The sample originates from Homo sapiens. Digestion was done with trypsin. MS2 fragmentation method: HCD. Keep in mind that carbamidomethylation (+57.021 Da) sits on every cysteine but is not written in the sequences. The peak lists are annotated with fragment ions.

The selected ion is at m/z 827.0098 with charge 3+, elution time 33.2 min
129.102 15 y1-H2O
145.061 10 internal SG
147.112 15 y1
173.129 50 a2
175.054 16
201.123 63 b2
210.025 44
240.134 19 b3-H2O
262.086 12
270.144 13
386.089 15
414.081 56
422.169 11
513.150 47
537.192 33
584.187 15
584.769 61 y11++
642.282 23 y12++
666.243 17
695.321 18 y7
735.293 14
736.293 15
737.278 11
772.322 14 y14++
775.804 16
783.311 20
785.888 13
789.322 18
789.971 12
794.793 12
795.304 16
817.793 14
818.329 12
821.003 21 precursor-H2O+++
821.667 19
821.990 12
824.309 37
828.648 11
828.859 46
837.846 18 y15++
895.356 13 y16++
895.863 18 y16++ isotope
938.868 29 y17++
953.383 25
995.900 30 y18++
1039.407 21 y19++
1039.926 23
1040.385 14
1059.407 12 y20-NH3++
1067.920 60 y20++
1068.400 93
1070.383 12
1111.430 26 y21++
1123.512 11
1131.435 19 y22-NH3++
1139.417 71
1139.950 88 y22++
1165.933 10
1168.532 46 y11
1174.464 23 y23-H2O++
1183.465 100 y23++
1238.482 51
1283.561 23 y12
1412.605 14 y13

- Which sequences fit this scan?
  1. ISGSGSNSDMMEN[Deamidated]SKEEGTSSSEK	99%

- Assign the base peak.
  m/z: 1183.465 | Ion: y23++ | Description: the last 23 residues (SGSGSNSDMMENSKEEGTSSSEK), charge 2+

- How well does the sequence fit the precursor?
  Calculation gives m/z 827.0076, hence an error of +2.6 ppm.

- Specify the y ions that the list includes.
  y1, y7, y11, y12, y13, y14, y15, y16, y17, y18, y19, y20, y21, y22 and y23.